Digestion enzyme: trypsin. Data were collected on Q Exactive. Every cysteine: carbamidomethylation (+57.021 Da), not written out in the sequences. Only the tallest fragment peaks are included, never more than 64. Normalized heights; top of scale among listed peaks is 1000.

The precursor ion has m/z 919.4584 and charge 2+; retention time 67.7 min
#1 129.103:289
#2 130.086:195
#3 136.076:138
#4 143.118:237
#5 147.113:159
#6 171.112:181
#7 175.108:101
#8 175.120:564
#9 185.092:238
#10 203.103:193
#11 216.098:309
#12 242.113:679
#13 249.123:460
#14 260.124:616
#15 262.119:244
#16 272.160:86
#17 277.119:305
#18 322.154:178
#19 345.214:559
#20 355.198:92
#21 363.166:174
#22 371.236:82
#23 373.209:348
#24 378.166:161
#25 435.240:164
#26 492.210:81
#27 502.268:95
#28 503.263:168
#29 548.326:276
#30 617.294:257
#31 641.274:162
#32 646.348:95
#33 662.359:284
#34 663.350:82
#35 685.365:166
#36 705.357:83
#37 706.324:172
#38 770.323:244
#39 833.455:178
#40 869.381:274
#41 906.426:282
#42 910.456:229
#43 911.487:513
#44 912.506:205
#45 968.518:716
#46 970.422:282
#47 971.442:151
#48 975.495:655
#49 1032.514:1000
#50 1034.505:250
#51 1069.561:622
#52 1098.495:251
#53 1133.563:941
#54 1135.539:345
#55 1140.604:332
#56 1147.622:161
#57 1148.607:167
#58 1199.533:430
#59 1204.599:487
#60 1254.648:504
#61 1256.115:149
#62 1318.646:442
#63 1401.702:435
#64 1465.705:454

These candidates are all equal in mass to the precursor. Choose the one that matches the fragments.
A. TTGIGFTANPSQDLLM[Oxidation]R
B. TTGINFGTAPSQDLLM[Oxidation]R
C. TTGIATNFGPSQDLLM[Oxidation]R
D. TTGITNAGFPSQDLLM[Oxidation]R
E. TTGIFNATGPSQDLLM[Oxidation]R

Pick E, TTGIFNATGPSQDLLM[Oxidation]R. Matches (b and y ions) = 10 for A, 11 for B, 11 for C, 10 for D and 15 for E.

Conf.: 99%
Annotation: 143.118 is int. GI-CO, 171.112 is int. GI, 175.108 is a2, 175.120 is y1, 185.092 is b2-H2O, 203.103 is b2, 216.098 is int. SQ, 242.113 is b3-H2O, 260.124 is b3, 262.119 is int. FN, 272.160 is int. TGI, 322.154 is y2, 345.214 is a4, 355.198 is b4-H2O, 373.209 is b4, 435.240 is y3, 502.268 is b5-H2O, 548.326 is y4, 617.294 is b6-NH3, 663.350 is y5, 705.357 is b7, 910.456 is precursor-H2O(2+), 968.518 is y9-CH4SO, 975.495 is y8, 1032.514 is y9, 1069.561 is y10-CH4SO, 1133.563 is y10, 1140.604 is y11-CH4SO, 1204.599 is y11, 1254.648 is y12-CH4SO, 1318.646 is y12, 1465.705 is y13